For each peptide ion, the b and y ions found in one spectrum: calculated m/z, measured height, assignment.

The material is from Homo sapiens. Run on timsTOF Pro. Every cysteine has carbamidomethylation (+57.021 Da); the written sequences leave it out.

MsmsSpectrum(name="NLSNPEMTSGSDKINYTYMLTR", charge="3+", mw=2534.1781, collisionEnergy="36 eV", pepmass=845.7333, msms=[(429.209, 539, "b4"), (651.847, 477, "y10++"), (655.305, 191, "b6"), (681.304, 719, "b13++"), (683.354, 314, "y5"), (781.388, 943, "y13++"), (784.402, 674, "y6"), (794.867, 690, "b15++"), (875.427, 320, "y15++"), (940.948, 348, "y16++"), (974.425, 370, "b9"), (1005.469, 421, "y17++"), (1053.995, 999, "y18++"), (1061.508, 365, "y8"), (1111.017, 303, "y19++"), (1154.533, 578, "y20++"), (1174.593, 511, "y9")])

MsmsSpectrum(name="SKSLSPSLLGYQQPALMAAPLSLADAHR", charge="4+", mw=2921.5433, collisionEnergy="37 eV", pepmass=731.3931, msms=[(383.215, 598, "y3"), (490.270, 677, "y9++"), (503.282, 999, "b5"), (569.279, 370, "y5"), (631.343, 684, "b12++"), (682.363, 362, "y6"), (687.367, 606, "b7"), (767.414, 519, "y15++"), (769.395, 102, "y7"), (800.451, 637, "b8"), (1050.569, 378, "y10"), (1121.606, 409, "y11")])

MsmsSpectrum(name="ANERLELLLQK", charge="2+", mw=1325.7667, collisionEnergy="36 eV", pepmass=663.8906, msms=[(275.171, 375, "y2"), (388.255, 812, "y3"), (501.340, 978, "y4"), (584.315, 895, "b5"), (614.424, 593, "y5"), (713.358, 864, "b6"), (743.466, 187, "y6"), (826.442, 500, "b7"), (939.526, 999, "b8"), (1052.610, 718, "b9"), (1180.668, 635, "b10")])

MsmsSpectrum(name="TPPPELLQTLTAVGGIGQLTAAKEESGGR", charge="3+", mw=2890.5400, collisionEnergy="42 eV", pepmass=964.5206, msms=[(635.340, 440, "b6"), (652.334, 611, "y13++"), (708.876, 368, "y14++"), (737.386, 270, "y15++"), (748.424, 164, "b7"), (765.897, 690, "y16++"), (833.411, 217, "y8"), (876.483, 539, "b8"), (901.474, 999, "y19++"), (977.530, 401, "b9"), (1005.496, 388, "y10"), (1118.580, 539, "y11"), (1258.684, 421, "b25++"), (1303.660, 164, "y13"), (1347.227, 342, "y27++"), (1361.767, 276, "b13"), (1475.810, 473, "b15")])

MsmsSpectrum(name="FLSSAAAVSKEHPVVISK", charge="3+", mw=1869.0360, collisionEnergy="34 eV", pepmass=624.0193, msms=[(174.118, 52, "y3++"), (234.145, 494, "y2"), (347.229, 425, "y3"), (446.297, 396, "y4"), (545.366, 224, "y5"), (562.327, 798, "y10++"), (577.298, 603, "b6"), (611.861, 597, "y11++"), (642.419, 327, "y6"), (648.335, 580, "b7"), (682.898, 390, "y13++"), (718.417, 586, "y14++"), (761.933, 999, "y15++"), (779.477, 425, "y7"), (805.449, 804, "y16++"), (908.520, 57, "y8"), (1036.615, 63, "y9"), (1123.647, 505, "y10"), (1228.632, 373, "b12"), (1293.753, 230, "y12")])

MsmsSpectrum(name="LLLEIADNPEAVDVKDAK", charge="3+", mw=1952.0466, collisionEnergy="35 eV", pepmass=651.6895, msms=[(423.240, 63, "y8++"), (461.272, 594, "y4"), (560.340, 356, "y5"), (686.341, 496, "y13++"), (774.436, 538, "y7"), (807.404, 999, "y15++"), (845.473, 300, "y8"), (903.978, 433, "b17++"), (1071.568, 147, "y10"), (1185.611, 363, "y11"), (1371.675, 210, "y13")])